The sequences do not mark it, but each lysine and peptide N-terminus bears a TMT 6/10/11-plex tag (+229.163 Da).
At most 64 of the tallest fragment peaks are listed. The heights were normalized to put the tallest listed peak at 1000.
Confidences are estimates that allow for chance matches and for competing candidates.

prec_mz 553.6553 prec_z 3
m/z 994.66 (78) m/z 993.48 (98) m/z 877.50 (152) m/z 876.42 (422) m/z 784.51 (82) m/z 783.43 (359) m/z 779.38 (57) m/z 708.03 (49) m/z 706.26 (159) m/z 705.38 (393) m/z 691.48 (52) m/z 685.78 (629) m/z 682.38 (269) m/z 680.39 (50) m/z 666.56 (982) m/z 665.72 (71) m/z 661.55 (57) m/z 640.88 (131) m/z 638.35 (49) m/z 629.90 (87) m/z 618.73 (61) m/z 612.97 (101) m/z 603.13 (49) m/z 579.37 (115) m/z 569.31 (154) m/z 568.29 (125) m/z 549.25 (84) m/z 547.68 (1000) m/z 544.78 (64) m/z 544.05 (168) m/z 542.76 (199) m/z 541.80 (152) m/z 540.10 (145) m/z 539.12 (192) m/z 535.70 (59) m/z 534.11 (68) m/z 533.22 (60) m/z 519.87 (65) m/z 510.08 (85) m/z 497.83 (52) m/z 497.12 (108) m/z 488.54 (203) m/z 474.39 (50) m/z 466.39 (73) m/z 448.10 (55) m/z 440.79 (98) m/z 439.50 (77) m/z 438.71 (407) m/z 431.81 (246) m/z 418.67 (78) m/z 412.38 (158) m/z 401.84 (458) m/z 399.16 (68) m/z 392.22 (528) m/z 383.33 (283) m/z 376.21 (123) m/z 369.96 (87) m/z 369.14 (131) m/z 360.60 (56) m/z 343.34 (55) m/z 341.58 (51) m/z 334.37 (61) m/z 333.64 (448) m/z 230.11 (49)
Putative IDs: {"LPGANTPLPGLSHR": "confident"}
Formula: C71[13C]4H124N21[15N]O20 | Error: -1.6 ppm | Share of listed intensity explained: 43% | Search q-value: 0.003 | Source protein: PHD finger protein 12 (PHF12, Q96QT6) | Position in protein: 565-578 | Residues whose order the peaks leave open: P2-A4, G10-L11, S12-R14
Marked peaks: y6^2+ (333.64), b1 (343.34), b6^2+ (392.22), y3 (399.16), a2 (412.38), b7-H2O^2+ (431.81), y8^2+ (438.71), b7^2+ (440.79), p-H2O^3+ (547.68), b4 (568.29), y5 (569.31), b5 (682.38), y7 (779.38), b6 (783.43), b6 13C (784.51), y8 (876.42), y8 13C (877.50), b8 (993.48), b8 13C (994.66)

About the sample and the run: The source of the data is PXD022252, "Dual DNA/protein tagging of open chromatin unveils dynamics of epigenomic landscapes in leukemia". Taxon: Homo sapiens. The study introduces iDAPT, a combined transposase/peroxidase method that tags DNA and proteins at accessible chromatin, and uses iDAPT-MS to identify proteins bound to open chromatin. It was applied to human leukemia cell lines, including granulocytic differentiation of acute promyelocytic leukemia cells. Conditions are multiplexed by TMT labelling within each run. The proteins had been digested by trypsin. Peptides were fragmented with CID and the spectra were recorded on LTQ Orbitrap. Low-resolution MS/MS; allow 0.5 m/z on fragment masses.